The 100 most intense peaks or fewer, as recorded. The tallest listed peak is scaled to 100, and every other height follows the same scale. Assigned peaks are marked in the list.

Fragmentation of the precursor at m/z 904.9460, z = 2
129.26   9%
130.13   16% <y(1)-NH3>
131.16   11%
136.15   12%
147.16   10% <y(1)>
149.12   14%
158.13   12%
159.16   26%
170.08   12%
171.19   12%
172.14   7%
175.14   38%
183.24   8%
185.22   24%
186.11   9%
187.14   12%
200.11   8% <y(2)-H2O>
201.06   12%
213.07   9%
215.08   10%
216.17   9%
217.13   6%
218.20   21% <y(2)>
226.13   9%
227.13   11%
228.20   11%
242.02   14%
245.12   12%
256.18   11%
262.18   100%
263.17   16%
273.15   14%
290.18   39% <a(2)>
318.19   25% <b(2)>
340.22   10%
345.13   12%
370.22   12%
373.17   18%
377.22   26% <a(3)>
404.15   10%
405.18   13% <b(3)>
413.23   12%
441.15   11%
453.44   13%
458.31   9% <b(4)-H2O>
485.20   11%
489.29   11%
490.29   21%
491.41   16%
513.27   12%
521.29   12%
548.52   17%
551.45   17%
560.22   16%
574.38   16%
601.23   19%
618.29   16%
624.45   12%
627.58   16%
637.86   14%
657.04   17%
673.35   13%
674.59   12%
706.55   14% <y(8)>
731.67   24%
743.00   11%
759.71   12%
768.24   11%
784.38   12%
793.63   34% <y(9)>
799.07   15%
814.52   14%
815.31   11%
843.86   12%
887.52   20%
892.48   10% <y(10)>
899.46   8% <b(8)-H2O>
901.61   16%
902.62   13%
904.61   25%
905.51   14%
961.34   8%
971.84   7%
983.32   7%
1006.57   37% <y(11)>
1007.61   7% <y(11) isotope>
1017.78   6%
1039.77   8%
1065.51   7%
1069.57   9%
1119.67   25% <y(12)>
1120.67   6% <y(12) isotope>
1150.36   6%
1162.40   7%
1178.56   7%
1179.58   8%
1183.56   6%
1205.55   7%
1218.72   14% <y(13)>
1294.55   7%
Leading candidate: WMSADVINVSASGSSVAK, almost certain, 99%
Modified residues: none; Molecular formula: C77H125N21O27S; Calculated monoisotopic mass: 1807.8774 Da; Precursor mass error: -0.0 ppm; Share of listed intensity explained: 22%; Backbone bonds with an ion: 10 of 17; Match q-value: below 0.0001; From protein: Aspartate carbamoyltransferase catalytic subunit (pyrB, A0QWS1); Species: Mycolicibacterium smegmatis; Observed mass: 1807.877 Da

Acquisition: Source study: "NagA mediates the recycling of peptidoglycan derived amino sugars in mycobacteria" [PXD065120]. The sample was taken from Mycolicibacterium smegmatis. Recorded for this sample: material: whole cells; medium: Middlebrook 7H9; time: mid-exponential phase (OD600 0.8); genotype: wild type. Proteins were proteolysed with trypsin. Recorded on Orbitrap Fusion. Fragment masses are of low resolution, good to about 0.5 m/z.